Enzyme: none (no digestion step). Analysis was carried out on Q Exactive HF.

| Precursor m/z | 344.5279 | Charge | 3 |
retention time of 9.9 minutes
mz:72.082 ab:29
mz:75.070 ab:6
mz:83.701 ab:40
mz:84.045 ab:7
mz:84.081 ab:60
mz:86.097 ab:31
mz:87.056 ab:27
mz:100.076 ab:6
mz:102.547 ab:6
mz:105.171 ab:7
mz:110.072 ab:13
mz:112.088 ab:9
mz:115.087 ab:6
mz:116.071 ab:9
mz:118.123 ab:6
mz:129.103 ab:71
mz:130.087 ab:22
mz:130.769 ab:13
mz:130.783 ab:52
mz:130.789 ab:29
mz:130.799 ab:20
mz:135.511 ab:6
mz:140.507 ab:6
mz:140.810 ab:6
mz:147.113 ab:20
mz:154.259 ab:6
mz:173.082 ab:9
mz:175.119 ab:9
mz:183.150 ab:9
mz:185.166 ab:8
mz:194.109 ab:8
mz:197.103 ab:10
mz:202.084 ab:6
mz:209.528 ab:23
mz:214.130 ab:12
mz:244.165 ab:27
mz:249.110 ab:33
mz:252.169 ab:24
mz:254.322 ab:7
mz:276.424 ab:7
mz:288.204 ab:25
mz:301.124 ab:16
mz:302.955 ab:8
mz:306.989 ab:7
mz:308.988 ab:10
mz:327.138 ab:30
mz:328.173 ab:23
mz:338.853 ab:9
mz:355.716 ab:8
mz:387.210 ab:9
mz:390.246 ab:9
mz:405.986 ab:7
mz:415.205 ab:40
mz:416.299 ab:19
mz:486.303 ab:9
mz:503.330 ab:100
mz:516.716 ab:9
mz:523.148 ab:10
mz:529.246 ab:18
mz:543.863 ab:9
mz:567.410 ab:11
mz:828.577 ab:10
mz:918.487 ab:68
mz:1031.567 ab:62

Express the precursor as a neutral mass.
Multiplying (m/z − 1.00728) by 3 gives a neutral mass of 1030.562 Da.

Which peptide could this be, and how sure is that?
{"GRNSNSKRL": "very high, 99%"}

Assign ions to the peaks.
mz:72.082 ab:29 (?)
mz:75.070 ab:6 (?)
mz:83.701 ab:40 (?)
mz:84.045 ab:7 (?)
mz:84.081 ab:60 (immonium K-NH3)
mz:86.097 ab:31 (immonium L/I)
mz:87.056 ab:27 (immonium N)
mz:100.076 ab:6 (?)
mz:102.547 ab:6 (?)
mz:105.171 ab:7 (?)
mz:110.072 ab:13 (?)
mz:112.088 ab:9 (immonium R-NH3)
mz:115.087 ab:6 (?)
mz:116.071 ab:9 (?)
mz:118.123 ab:6 (?)
mz:129.103 ab:71 (?)
mz:130.087 ab:22 (?)
mz:130.769 ab:13 (?)
mz:130.783 ab:52 (?)
mz:130.789 ab:29 (?)
mz:130.799 ab:20 (?)
mz:135.511 ab:6 (?)
mz:140.507 ab:6 (?)
mz:140.810 ab:6 (?)
mz:147.113 ab:20 (?)
mz:154.259 ab:6 (?)
mz:173.082 ab:9 (?)
mz:175.119 ab:9 (?)
mz:183.150 ab:9 (?)
mz:185.166 ab:8 (?)
mz:194.109 ab:8 (?)
mz:197.103 ab:10 (b(2)-NH3)
mz:202.084 ab:6 (?)
mz:209.528 ab:23 (?)
mz:214.130 ab:12 (b(2))
mz:244.165 ab:27 (?)
mz:249.110 ab:33 (?)
mz:252.169 ab:24 (y(4) 2+)
mz:254.322 ab:7 (?)
mz:276.424 ab:7 (?)
mz:288.204 ab:25 (y(2))
mz:301.124 ab:16 (?)
mz:302.955 ab:8 (?)
mz:306.989 ab:7 (?)
mz:308.988 ab:10 (?)
mz:327.138 ab:30 (?)
mz:328.173 ab:23 (b(3))
mz:338.853 ab:9 (p-NH3 3+)
mz:355.716 ab:8 (?)
mz:387.210 ab:9 (a(4))
mz:390.246 ab:9 (?)
mz:405.986 ab:7 (?)
mz:415.205 ab:40 (b(4))
mz:416.299 ab:19 (y(3))
mz:486.303 ab:9 (y(4)-NH3)
mz:503.330 ab:100 (y(4))
mz:516.716 ab:9 (?)
mz:523.148 ab:10 (?)
mz:529.246 ab:18 (b(5))
mz:543.863 ab:9 (?)
mz:567.410 ab:11 (?)
mz:828.577 ab:10 (?)
mz:918.487 ab:68 (?)
mz:1031.567 ab:62 (p)

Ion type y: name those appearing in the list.
y2, y3 and y4.

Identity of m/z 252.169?
Peak at m/z 252.169, assigned y(4) 2+: the last 4 residues (SKRL), charge 2+.

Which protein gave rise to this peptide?
Cold shock domain-containing protein E1 (CSDE1, O75534), residues 511 to 519.

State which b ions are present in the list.
b2, b3, b4 and b5.